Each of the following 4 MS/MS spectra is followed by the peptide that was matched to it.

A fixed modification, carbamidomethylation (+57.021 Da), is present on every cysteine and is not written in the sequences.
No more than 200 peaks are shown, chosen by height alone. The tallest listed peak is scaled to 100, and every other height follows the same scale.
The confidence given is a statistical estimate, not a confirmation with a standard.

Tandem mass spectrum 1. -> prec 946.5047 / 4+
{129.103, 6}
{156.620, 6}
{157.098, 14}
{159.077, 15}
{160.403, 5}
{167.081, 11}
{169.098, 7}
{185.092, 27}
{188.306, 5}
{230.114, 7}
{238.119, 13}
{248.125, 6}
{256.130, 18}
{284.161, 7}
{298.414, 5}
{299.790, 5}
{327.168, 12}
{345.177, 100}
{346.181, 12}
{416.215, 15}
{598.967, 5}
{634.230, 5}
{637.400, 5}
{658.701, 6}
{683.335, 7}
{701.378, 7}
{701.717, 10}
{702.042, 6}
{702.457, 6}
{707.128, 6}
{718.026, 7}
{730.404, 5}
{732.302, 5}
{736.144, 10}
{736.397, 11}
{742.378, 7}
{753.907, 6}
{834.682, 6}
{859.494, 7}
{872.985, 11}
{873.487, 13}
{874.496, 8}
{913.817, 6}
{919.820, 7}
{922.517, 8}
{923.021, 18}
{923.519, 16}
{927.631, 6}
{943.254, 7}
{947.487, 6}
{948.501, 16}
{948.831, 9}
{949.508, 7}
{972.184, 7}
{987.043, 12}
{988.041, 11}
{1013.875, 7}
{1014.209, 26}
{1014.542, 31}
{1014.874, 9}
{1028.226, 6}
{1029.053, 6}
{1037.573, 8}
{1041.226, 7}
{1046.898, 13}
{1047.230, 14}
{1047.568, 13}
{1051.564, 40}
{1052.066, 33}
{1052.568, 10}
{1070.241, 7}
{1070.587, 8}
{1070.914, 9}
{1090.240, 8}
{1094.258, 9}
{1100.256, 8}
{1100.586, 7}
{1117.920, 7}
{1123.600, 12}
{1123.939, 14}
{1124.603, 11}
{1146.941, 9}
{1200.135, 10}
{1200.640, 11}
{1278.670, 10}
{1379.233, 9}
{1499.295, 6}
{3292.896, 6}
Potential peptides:
1. DAAPAKEPVKAEAPKAAVVEEPAQKTESPVVSAAAPSAA (prob. 90%)
Modified residues: none; Taxon: Trichoplusia ni; Order not fixed by the main ion series: D1-E7, P8-A13, P14-V18, P22-S28, P29-V30, S32-A34, S37-A39
Peak labels: 159.077 a2; 230.114 a3; 238.119 int(APS-H2O); 248.125 y3; 256.130 int(APS); 284.161 int(SPV); 327.168 y4-H2O; 345.177 y4; 346.181 y4 M+1; 416.215 y5; 683.335 b7; 701.378 b21³⁺; 701.717 b21³⁺ M+1; 872.985 b18²⁺; 873.487 b18²⁺ M+1; 922.517 b19²⁺; 948.501 b28³⁺; 948.831 b28³⁺ M+1; 987.043 b20²⁺; 1013.875 b30³⁺; 1046.898 b31³⁺; 1047.230 b31³⁺ M+1; 1047.568 b31³⁺ M+2; 1051.564 b21²⁺; 1052.066 b21²⁺ M+1; 1052.568 b21²⁺ M+2; 1146.941 b35³⁺; 1278.670 b13

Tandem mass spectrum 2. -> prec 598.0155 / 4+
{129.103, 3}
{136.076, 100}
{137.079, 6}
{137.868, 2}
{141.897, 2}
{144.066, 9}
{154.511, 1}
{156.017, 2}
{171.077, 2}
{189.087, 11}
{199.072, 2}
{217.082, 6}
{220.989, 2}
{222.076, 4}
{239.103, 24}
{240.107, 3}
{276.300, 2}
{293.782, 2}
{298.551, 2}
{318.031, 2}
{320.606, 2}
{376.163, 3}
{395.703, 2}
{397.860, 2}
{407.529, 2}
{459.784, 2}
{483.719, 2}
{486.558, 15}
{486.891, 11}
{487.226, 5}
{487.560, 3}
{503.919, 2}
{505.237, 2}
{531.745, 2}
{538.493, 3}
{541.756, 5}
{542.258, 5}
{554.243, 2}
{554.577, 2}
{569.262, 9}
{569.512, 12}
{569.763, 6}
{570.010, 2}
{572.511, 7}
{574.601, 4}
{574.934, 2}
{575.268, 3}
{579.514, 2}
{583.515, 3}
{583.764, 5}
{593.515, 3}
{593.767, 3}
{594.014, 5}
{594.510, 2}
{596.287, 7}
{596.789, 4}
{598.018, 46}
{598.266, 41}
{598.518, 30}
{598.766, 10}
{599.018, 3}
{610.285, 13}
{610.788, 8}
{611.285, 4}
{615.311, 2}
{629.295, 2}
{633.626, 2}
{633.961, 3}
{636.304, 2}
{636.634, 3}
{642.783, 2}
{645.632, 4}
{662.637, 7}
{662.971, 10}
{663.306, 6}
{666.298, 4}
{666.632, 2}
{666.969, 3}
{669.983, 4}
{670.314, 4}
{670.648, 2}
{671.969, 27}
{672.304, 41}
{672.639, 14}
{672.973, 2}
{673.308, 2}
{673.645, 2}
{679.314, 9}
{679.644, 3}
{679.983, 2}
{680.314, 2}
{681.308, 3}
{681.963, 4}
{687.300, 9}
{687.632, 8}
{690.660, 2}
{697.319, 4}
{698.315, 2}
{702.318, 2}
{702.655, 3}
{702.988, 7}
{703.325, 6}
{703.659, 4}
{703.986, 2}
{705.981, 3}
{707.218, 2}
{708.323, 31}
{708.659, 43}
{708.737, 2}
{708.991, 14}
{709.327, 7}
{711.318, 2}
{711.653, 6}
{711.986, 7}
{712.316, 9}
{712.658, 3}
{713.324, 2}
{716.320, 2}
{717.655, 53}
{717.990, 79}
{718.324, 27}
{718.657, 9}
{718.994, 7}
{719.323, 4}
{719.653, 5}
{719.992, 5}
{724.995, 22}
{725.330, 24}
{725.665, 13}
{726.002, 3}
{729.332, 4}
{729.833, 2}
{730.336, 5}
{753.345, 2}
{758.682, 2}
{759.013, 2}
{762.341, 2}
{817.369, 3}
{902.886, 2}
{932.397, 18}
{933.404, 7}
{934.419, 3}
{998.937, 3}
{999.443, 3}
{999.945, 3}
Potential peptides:
1. DTLERDSDGSFRARDYEHYG (prob. 99%)
Modified residues: none; Taxon: Trichoplusia ni; Order not fixed by the main ion series: E4-R5, G9-D15, Y16-E17, Y19-G20
Peak labels: 136.076 Y immonium; 137.079 Y immonium M+1; 189.087 a2; 199.072 b2-H2O; 217.082 b2; 239.103 y2; 240.107 y2 M+1; 376.163 y3; 486.558 y12³⁺; 486.891 y12³⁺ M+1; 487.226 y12³⁺ M+2; 487.560 y12³⁺ M+3; 569.262 y19⁴⁺; 569.512 y19⁴⁺ M+1; 569.763 y19⁴⁺ M+2; 570.010 y19⁴⁺ M+3; 574.601 b15³⁺; 574.934 b15³⁺ M+1; 575.268 b15³⁺ M+2; 593.515 p-H2O⁴⁺; 593.767 p-NH3⁴⁺; 594.014 p-NH3⁴⁺ M+1; 598.018 p⁴⁺; 598.266 p⁴⁺ M+1; 598.518 p⁴⁺ M+2; 598.766 p⁴⁺ M+3; 615.311 b5; 671.969 b17³⁺; 672.304 b17³⁺ M+1; 672.639 b17³⁺ M+2; 672.973 b17³⁺ M+3; 681.308 b12-H2O²⁺; 687.300 y17³⁺; 687.632 y17³⁺ M+1; 717.655 b18³⁺; 717.990 b18³⁺ M+1; 718.324 b18³⁺ M+2; 718.657 b18³⁺ M+3; 724.995 y18³⁺; 725.330 y18³⁺ M+1; 725.665 y18³⁺ M+2; 726.002 y18³⁺ M+3; 729.332 y12²⁺; 729.833 y12²⁺ M+1; 730.336 b6; 758.682 y19³⁺; 759.013 y19³⁺ M+1; 817.369 b7; 932.397 b8; 933.404 b8 M+1; 934.419 b16-NH3²⁺; 998.937 b17-NH3²⁺; 999.443 b17-NH3²⁺ M+1; 999.945 b17-NH3²⁺ M+2

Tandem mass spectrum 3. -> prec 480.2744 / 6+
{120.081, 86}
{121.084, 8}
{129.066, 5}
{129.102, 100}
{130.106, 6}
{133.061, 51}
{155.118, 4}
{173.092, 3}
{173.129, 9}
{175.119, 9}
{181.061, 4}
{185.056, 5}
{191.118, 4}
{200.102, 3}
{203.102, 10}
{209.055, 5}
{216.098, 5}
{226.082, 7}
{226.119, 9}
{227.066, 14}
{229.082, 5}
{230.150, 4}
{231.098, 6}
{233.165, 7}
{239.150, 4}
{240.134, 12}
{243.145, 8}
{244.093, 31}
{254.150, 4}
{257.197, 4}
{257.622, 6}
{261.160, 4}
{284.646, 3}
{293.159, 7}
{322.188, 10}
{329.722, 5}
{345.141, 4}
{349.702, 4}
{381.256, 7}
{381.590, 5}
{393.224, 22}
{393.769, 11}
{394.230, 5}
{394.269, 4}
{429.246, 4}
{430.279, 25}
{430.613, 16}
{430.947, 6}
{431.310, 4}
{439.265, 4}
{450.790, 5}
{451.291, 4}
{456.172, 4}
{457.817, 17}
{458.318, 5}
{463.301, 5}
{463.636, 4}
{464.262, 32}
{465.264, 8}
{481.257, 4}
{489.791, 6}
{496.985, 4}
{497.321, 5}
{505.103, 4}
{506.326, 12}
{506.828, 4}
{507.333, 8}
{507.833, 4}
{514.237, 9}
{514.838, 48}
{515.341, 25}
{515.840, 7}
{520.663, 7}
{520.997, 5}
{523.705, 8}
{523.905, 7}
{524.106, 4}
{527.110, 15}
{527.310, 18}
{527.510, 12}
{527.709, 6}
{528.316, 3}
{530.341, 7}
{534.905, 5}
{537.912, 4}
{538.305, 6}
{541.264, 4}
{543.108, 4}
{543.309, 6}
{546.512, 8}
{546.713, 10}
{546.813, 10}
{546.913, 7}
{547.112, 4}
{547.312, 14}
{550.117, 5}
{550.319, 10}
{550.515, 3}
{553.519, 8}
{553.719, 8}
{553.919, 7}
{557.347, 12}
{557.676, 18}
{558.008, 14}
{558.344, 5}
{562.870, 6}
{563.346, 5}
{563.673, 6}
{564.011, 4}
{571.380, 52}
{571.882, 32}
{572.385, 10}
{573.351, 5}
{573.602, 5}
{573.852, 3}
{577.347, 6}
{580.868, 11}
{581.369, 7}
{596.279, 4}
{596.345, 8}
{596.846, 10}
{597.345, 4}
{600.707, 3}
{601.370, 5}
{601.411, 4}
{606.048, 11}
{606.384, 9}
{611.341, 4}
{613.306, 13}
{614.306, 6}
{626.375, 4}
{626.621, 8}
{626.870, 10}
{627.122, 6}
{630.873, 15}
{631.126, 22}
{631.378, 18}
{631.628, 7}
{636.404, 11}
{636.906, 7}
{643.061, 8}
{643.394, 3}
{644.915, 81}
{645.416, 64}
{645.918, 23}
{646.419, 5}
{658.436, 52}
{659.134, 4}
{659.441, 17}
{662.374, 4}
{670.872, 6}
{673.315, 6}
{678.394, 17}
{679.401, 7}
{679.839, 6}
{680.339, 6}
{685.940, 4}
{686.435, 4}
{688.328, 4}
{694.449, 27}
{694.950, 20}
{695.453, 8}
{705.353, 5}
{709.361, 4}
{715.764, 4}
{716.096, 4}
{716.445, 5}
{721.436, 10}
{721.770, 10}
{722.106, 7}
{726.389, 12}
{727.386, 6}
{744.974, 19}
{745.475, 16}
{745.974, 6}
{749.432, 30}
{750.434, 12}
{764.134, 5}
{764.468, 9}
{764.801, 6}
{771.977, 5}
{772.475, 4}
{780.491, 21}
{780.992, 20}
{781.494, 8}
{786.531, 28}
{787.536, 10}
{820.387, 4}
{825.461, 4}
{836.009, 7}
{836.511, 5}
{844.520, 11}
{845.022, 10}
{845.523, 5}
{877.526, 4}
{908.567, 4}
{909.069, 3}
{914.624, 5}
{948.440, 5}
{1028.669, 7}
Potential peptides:
1. [Acetyl]-ADQTEKAFQKQATVFLNKKGGLKRK (prob. 99%)
Modified residues: acetylation on the N-terminus; Taxon: Trichoplusia ni; Order not fixed by the main ion series: A1-D2, Q3-E5, A7-Q9, G21-L22, K23-K25
Peak labels: 120.081 F immonium; 121.084 F immonium M+1; 129.102 y1-H2O; 130.106 y1-H2O M+1; 173.092 int(AT); 200.102 int(QA); 203.102 int(TE-CO); 216.098 int(DQ-CO); 229.082 b2; 231.098 int(TE); 233.165 int(FL-CO); 243.145 int(NK); 244.093 int(DQ); 257.197 int(KK); 261.160 int(FL); 329.722 y6²⁺; 345.141 int(DQT); 381.256 y10³⁺; 381.590 y10³⁺ M+1; 393.769 y7²⁺; 394.269 y7²⁺ M+1; 429.246 int(KQAT); 430.279 y11³⁺; 430.613 y11³⁺ M+1; 430.947 y11³⁺ M+2; 431.310 y3; 457.817 y8²⁺; 458.318 y8²⁺ M+1; 463.301 y12³⁺; 463.636 y12³⁺ M+1; 496.985 y13³⁺; 497.321 y13³⁺ M+1; 506.326 y9-NH3²⁺; 506.828 y9-NH3²⁺ M+1; 514.838 y9²⁺; 515.341 y9²⁺ M+1; 515.840 y9²⁺ M+2; 520.663 y14³⁺; 520.997 y14³⁺ M+1; 562.870 y10-NH3²⁺; 563.346 y15³⁺; 571.380 y10²⁺; 571.882 y10²⁺ M+1; 572.385 y10²⁺ M+2; 601.411 y5; 606.048 y16³⁺; 606.384 y16³⁺ M+1; 636.404 y11-NH3²⁺; 636.906 y11-NH3²⁺ M+1; 644.915 y11²⁺; 645.416 y11²⁺ M+1; 645.918 y11²⁺ M+2; 646.419 y11²⁺ M+3; 658.436 y6; 659.441 y6 M+1; 685.940 y12-NH3²⁺; 694.449 y12²⁺; 694.950 y12²⁺ M+1; 695.453 y12²⁺ M+2; 721.436 y19³⁺; 721.770 y19³⁺ M+1; 722.106 y19³⁺ M+2; 744.974 y13²⁺; 745.475 y13²⁺ M+1; 745.974 y13²⁺ M+2; 764.134 y20³⁺; 764.468 y20³⁺ M+1; 764.801 y20³⁺ M+2; 771.977 y14-NH3²⁺; 772.475 y14-NH3²⁺ M+1; 780.491 y14²⁺; 780.992 y14²⁺ M+1; 781.494 y14²⁺ M+2; 786.531 y7; 787.536 y7 M+1; 836.009 y15-NH3²⁺; 836.511 y15-NH3²⁺ M+1; 844.520 y15²⁺; 845.022 y15²⁺ M+1; 845.523 y15²⁺ M+2; 908.567 y16²⁺; 909.069 y16²⁺ M+1; 914.624 y8; 1028.669 y9

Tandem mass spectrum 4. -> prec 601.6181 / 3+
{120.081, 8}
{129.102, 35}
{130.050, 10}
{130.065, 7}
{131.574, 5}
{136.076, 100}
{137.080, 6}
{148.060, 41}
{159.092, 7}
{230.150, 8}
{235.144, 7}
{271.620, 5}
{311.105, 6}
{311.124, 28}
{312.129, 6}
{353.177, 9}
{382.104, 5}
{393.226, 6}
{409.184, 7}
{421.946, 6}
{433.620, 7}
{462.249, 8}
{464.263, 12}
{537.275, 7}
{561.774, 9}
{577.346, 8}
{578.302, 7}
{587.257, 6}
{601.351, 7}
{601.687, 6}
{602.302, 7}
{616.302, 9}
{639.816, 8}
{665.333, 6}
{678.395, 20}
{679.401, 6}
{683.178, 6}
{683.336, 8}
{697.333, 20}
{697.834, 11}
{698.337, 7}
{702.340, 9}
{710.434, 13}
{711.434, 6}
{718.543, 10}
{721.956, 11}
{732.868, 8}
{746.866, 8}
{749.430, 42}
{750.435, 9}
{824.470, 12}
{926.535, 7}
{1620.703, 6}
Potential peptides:
1. DGVHKSKYWEYVYE (prob. 90%)
Modified residues: none; Taxon: Trichoplusia ni; Order not fixed by the main ion series: D1-H4, S6-Y11
Peak labels: 130.050 y1-H2O; 136.076 Y immonium; 137.080 Y immonium M+1; 148.060 y1; 159.092 W immonium; 311.124 y2; 312.129 y2 M+1; 409.184 b4; 537.275 b5; 697.333 b11²⁺; 697.834 b11²⁺ M+1; 698.337 b11²⁺ M+2; 746.866 b12²⁺

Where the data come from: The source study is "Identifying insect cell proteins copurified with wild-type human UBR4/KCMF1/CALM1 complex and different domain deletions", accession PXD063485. Sample from Trichoplusia ni. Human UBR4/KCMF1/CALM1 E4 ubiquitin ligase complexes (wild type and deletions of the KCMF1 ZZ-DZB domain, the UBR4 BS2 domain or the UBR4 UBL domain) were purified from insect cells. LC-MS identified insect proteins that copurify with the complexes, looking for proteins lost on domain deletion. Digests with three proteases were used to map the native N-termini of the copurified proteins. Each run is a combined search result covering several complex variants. Sample conditions: strain: High Five cells; material: purified recombinant human UBR4/KCMF1/CALM1 complex with copurified insect proteins; extract: HisTrap affinity and size-exclusion purification. Peptides were produced with Asp-N as the protease. Tandem mass spectra were obtained on Orbitrap Exploris 480 by means of HCD fragmentation.